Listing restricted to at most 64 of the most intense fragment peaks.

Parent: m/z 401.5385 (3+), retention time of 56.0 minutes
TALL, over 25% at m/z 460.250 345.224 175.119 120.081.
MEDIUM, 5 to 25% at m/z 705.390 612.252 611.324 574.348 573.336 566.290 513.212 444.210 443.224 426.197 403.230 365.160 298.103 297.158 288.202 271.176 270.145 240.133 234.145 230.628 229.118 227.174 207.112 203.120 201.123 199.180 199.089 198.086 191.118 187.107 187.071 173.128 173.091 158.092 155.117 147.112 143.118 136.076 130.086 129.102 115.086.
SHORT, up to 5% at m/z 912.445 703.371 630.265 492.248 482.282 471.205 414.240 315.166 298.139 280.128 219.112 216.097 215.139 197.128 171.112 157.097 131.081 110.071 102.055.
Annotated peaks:
175.12	y1 +R
288.20	y2 +L
403.23	y3 +D
460.25	y4 +G
230.63	y4(2+)
573.34	y5 +I
630.27	b5
158.09	y1-NH3
271.18	y2-NH3
443.22	y4-NH3
612.25	b5-H2O
102.06	a1
Proposed peptide: EDQKEIGDLR
Reliability: very strong
Chemical formula: C49H83N15O20 | Precursor error: -0.2 ppm | Explained intensity: 34% | Backbone bonds with an ion: 5 of 9 | Protein match: Disks large homolog 5 (DLG5, Q8TDM6) | Location: 274-283 | Species: Homo sapiens | Precursor neutral mass: 1201.594 Da | Cleavage: one end was not made by the enzyme

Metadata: Species of origin: Homo sapiens. Conditions of this sample: strain: Saos-2; material: cells; genotype: adenoviral overexpression of DNp73beta; extract: co-immunoprecipitate. Peptides were produced with trypsin as the protease. Run on Q Exactive HF, fragmented with HCD.